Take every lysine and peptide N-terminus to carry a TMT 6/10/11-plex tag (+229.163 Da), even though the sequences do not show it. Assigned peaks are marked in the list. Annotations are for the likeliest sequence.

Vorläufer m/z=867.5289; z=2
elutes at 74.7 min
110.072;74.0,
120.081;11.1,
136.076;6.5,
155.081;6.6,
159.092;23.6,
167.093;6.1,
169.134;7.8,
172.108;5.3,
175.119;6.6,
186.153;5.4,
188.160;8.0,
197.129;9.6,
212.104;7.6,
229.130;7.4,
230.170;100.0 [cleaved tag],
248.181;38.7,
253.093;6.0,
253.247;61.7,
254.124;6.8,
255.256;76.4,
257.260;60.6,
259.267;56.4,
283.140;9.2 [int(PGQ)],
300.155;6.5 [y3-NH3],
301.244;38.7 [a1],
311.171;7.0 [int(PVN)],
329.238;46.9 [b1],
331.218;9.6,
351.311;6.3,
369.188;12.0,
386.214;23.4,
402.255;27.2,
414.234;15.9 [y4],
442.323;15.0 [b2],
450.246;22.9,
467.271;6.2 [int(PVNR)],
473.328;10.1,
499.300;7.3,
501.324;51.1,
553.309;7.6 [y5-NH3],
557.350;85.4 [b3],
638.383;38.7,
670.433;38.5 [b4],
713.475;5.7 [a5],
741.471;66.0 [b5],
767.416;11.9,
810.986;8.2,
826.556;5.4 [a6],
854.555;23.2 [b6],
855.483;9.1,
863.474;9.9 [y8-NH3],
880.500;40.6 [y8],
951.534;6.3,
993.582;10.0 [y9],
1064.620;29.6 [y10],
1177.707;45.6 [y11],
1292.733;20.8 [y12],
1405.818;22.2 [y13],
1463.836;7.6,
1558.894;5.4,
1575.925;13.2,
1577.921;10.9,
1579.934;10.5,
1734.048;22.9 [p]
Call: VLDLAIPVNRPGQL - weak; VLDLAIPVNRPGQI - weak
The I/L forms fit the peaks equally well.
Precursor neutral mass: 1733.043 Da

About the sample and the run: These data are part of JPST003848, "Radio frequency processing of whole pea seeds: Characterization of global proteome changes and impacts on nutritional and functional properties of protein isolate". The sample under study is from Lathyrus oleraceus subsp. oleraceus. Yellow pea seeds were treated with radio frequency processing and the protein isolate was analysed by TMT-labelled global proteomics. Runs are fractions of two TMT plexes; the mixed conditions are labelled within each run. Cleaved with trypsin. Mass spectrometer used: Q Exactive.